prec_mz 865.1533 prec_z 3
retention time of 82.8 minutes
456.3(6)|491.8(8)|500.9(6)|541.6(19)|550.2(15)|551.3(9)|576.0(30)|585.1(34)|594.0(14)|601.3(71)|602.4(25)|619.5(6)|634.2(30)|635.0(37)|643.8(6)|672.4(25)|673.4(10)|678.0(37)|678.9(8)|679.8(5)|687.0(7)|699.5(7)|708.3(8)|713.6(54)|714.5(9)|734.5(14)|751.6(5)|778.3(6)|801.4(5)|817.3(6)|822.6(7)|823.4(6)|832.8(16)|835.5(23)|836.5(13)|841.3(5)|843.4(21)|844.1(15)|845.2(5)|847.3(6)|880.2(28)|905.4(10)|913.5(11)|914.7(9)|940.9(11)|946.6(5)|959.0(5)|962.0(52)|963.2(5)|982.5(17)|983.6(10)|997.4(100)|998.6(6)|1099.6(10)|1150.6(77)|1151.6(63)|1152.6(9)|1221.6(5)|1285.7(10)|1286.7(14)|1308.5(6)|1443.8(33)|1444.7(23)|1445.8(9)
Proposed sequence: (+42.01)-AAPRPPPAISVSVSAPAFYAPQK(+229.16)
Chance of being right: 0.99
Modifications: acetylation on the N-terminus and a TMT 6/10/11-plex tag on K23 | Elemental formula: C118[13C]4H190N29[15N]O32 | Precursor error: +4.4 ppm | Cleavages seen: 10 of 22 | Protein's organism: Mus musculus | Stretches of unproven order: A1-I9, P16-F18, P21-K23
Peak annotations:
| m/z | ion |
|---|---|
| 997.4 | b20++ |
| 1150.6 | y8 |
| 601.3 | y3 |
| 1151.6 | y8 isotope |
| 713.6 | b15-H2O++ |
| 962.0 | b19++ |
| 678.0 | b14-H2O++ |
| 585.1 | b12-H2O++ |
| 1443.8 | b15 |
| 576.0 | y8++ |
| 634.2 | b13-H2O++ |
| 880.2 | b18++ |
| 672.4 | y4 |
| 602.4 | y3 isotope |
| 835.5 | y5 |
| 1444.7 | b15 isotope |
| 982.5 | y6 or b10-H2O |
| 550.2 | b11++ |
| 594.0 | b12++ |
| 836.5 | y5 isotope |
| 913.5 | b9 |
| 1285.7 | b13 |
| 1099.6 | b11 |
| 673.4 | y4 isotope |
| 687.0 | b14++ |
| 643.8 | b13++ |
| 500.9 | b10++ |
| 1221.6 | y9 |

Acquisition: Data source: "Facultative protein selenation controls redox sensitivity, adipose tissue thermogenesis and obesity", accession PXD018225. Organism: Mus musculus. Peptides were produced with trypsin as the protease. Fragment spectra were generated by CID and measured on LTQ Orbitrap Velos. MS2 resolution: low (0.5 m/z tolerance).